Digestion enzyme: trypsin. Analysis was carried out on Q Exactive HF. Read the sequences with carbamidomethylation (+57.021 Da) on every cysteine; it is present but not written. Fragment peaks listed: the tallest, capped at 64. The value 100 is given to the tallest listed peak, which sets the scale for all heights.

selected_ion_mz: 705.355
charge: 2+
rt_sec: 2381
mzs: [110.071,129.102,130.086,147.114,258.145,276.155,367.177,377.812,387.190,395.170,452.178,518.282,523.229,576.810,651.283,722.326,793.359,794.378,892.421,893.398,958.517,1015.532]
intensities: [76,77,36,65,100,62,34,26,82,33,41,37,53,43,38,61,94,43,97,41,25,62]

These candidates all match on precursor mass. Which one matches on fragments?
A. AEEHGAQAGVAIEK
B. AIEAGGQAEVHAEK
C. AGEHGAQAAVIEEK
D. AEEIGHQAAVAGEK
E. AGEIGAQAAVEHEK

C fits best. Compare the matched b and y ions: 2 for A, 2 for B, 12 for C, 2 for D and 3 for E.

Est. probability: 0.99
Peak labels: 110.071 is Imm-H, 129.102 is y1-H2O, 130.086 is y1-NH3, 147.114 is y1, 258.145 is y2-H2O, 276.155 is y2, 387.190 is y3-H2O, 395.170 is b4, 518.282 is y4, 523.229 is b6, 576.810 is y11^2, 651.283 is b7, 722.326 is b8, 793.359 is b9, 892.421 is b10, 958.517 is y9, 1015.532 is y10